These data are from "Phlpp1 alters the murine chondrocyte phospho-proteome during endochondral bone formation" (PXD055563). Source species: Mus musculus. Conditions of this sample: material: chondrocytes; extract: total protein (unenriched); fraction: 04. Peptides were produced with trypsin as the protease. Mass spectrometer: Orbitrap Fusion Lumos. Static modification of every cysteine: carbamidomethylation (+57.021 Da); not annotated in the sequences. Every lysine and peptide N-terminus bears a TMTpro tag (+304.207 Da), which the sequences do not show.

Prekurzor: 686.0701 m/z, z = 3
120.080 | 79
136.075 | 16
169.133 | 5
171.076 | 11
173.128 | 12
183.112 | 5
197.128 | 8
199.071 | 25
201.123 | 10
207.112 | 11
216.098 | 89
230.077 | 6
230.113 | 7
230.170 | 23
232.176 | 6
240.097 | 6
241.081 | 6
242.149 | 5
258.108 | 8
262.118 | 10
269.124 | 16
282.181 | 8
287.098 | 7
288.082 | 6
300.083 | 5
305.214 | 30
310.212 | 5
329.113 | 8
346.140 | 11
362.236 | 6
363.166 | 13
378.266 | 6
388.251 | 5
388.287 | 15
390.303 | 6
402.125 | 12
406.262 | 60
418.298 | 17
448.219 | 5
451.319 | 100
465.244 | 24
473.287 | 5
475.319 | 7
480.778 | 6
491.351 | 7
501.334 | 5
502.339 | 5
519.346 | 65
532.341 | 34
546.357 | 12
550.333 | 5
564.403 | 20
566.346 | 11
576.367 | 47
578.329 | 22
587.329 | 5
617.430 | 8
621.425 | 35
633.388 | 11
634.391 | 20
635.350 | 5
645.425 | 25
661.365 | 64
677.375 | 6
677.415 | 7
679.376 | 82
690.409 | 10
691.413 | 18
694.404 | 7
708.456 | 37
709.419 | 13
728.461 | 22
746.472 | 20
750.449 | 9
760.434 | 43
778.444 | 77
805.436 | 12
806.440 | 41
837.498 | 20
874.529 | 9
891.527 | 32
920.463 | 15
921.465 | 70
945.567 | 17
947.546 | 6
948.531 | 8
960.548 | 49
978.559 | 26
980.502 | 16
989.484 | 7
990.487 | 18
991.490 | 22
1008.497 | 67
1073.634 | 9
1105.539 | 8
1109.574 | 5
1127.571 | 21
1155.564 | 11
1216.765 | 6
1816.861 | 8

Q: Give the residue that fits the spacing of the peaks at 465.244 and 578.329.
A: The gap equals 113.085 and corresponds to leucine or isoleucine (L/I), which has a residue mass of 113.084.

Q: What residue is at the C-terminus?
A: Lysine [K].

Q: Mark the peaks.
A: y1+ at 451.319 | y2+ at 564.403 | y3+ at 621.425 | y4+ at 708.456 | y5+ at 837.498 | b1+ at 465.244 | b2+ at 578.329 | b3+ at 679.376 | b4+ at 778.444 | b5+ at 891.527 | b6+ at 978.559 | y6-H2O+ at 947.546 | y6-NH3+ at 948.531 | b3-H2O+ at 661.365 | b4-H2O+ at 760.434 | b6-H2O+ at 960.548 | b7-H2O+ at 1073.634 | a2+ at 550.333 | a4+ at 750.449 | intact tag at 305.214

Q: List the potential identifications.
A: CLTVLSLQESGLK
Certainty: confident, 99%

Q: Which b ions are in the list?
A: b1, b2, b3, b4, b5 and b6.

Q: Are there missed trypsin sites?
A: Missed cleavages: none.

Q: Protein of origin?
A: Filamin-B (Flnb, Q80X90), residues 2289 to 2301.

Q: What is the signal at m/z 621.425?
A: The peak at m/z 621.425 is y3+: the last 3 residues (GLK), charge 1+.